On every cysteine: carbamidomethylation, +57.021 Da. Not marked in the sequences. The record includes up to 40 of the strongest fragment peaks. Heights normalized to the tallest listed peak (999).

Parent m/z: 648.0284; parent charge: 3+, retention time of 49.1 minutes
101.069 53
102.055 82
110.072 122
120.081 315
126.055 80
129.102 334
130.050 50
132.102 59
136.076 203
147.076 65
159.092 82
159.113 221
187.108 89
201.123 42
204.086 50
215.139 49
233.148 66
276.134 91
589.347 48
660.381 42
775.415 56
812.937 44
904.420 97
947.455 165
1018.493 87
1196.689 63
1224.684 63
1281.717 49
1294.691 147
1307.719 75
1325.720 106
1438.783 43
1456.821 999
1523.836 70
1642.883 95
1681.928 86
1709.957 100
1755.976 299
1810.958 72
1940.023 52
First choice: SVIADPRGNTLGRGTTITL
Conf.: 0.90
Modifications: none; Calculated mass: 1941.0643 Da; Matched intensity: 44%; Bond coverage: 5 of 18; From protein: Endoplasmin (Hsp90b1, P08113); Taxon: Mus musculus; Measured neutral mass: 1941.063 Da; Order not shown by the fragments: S1-V2, A4-D5, P6-I17
Peak assignments: 132.102: y1, 233.148: y2, 1456.821: y14, 1642.883: y16, 1755.976: y17, 187.108: b2, 1709.957: b17, 1810.958: b18, 215.139: y2-H2O, 812.937: y16-H2O++, 159.113: a2, 1681.928: a17

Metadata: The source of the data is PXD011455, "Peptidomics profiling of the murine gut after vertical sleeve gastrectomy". The sample was sourced from Mus musculus. Digestion enzyme: none used. The experiment used Q Exactive as its mass spectrometer.